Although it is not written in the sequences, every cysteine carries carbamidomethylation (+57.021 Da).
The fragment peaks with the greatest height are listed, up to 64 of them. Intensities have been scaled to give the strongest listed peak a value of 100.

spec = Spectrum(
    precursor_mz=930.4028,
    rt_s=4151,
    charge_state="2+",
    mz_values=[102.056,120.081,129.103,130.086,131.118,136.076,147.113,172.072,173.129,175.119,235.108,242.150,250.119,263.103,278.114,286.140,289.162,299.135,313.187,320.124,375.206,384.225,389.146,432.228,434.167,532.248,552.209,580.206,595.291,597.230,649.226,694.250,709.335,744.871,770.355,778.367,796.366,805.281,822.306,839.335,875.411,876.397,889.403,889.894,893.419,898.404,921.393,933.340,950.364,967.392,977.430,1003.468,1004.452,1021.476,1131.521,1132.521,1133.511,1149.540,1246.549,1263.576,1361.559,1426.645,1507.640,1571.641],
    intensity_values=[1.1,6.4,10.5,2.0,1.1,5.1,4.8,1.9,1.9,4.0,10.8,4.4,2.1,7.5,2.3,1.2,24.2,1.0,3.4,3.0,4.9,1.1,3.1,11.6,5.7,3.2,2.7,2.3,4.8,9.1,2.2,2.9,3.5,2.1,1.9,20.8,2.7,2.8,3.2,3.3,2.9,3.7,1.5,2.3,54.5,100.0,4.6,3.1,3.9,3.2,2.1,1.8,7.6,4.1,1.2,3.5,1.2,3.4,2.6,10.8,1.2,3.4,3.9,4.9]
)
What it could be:
- DFGNYNQQPSNYGPMK [confident, 99%]
PTMs: none; Elemental formula: C81H114N22O27S; Precursor error: -1.8 ppm; Bonds covered: 13 of 15; Source protein: Heterogeneous nuclear ribonucleoproteins A2/B1 (HNRNPA2B1, P22626); Residues: 302-317; Species: Homo sapiens; Precursor neutral mass: 1858.791 Da
Fragment matches: y1 (147.11), y3 (375.21), y4 (432.23), y5 (595.29), y6 (709.34), y7 (796.37), y8 (893.42), y9 (1021.48), y10 (1149.54), y11 (1263.58), y12 (1426.65), b2 (263.10), b3 (320.12), b4 (434.17), b5 (597.23), b7 (839.34), b8 (967.39), y1-H2O (129.10), y1-NH3 (130.09), y8-H2O (875.41), y8-NH3 (876.40), y9-H2O (1003.47), y9-NH3 (1004.45), y10-H2O (1131.52), y11-NH3 (1246.55), b5-NH3 (580.21), b6-NH3 (694.25), b7-NH3 (822.31), b8-NH3 (950.36), a2 (235.11), p-H2O²⁺ (921.39), int GN (172.07), int NY-CO (250.12), int NY (278.11), int PSN (299.14), immonium F (120.08), immonium Y (136.08)

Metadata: The sample was sourced from Homo sapiens. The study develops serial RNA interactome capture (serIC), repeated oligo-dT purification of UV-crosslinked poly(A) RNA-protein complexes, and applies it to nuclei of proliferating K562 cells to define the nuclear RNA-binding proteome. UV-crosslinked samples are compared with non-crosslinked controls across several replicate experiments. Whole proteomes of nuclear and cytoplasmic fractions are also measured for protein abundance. The sample: strain: K562; material: nuclear fraction; extract: total protein; method: nanoLC-MS/MS Q Exactive Plus, data-dependent. Tandem mass spectra were obtained by HCD.